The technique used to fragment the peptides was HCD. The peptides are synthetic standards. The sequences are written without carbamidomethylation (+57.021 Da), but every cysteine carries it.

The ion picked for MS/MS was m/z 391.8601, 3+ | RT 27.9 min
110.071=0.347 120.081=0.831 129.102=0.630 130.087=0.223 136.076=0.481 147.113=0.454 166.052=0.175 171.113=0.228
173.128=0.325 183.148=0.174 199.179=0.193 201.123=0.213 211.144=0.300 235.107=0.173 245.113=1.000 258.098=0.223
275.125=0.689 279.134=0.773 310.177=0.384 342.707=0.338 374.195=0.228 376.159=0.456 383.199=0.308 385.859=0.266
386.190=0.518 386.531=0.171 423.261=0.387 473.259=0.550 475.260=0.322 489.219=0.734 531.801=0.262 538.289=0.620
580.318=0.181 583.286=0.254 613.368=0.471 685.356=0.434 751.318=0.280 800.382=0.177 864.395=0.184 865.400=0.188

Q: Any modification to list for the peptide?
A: Modifications to report: none.

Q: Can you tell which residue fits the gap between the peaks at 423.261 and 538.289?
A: Spacing 115.028 -> aspartate (D), residue mass 115.027.

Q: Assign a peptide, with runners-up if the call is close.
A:
1. HHVDFDLYK: 0.99

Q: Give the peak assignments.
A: 110.07 imm H, 120.08 imm F, 129.10 y1-H2O, 130.09 y1-NH3, 136.08 imm Y, 147.11 y1, 245.11 b4^2+, 275.13 b2, 310.18 y2, 374.20 b3, 376.16 b6^2+, 385.86 precursor-H2O^3+, 386.19 precursor-NH3^3+, 423.26 y3, 489.22 b4, 538.29 y4, 685.36 y5, 751.32 b6, 800.38 y6, 864.40 b7, 865.40 b7 isotope

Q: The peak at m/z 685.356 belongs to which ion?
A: That peak, m/z 685.356, is y5: the last 5 residues (FDLYK), charge 1+.

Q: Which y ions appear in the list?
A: y1, y2, y3, y4, y5 and y6.

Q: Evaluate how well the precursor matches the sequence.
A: Theoretical m/z = 391.8611, thus error = -2.5 ppm.